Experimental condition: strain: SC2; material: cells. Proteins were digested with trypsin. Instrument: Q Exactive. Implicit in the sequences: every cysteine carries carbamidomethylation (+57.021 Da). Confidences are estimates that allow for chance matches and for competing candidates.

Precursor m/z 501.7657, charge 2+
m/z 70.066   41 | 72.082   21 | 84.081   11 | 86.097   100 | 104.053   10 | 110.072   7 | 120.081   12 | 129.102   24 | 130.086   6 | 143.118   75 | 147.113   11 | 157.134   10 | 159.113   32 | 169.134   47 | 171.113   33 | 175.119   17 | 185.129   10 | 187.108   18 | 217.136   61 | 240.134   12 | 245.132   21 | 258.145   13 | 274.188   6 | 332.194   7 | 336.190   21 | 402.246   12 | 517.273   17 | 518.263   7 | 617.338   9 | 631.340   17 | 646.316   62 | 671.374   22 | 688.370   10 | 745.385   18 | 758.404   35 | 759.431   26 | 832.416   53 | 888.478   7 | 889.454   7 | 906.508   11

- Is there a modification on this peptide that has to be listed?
  No, none to report.

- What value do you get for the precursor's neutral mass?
  That works out to 1001.517 Da: (m/z − 1.00728) × 2.

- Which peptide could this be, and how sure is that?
  - GLSVEDNIR, 0.99

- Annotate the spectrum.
  y1 175.119
y3 402.246
y4 517.273
y5 646.316
y6 745.385
y7 832.416
b2 171.113
b3 258.145
b3-H2O 240.134
a2 143.118
internal-SV-CO 159.113
internal-SV 187.108
V immonium 72.082
L/I immonium 86.097

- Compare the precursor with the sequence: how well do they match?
  Theory gives m/z 501.7644; the error is then +2.7 ppm.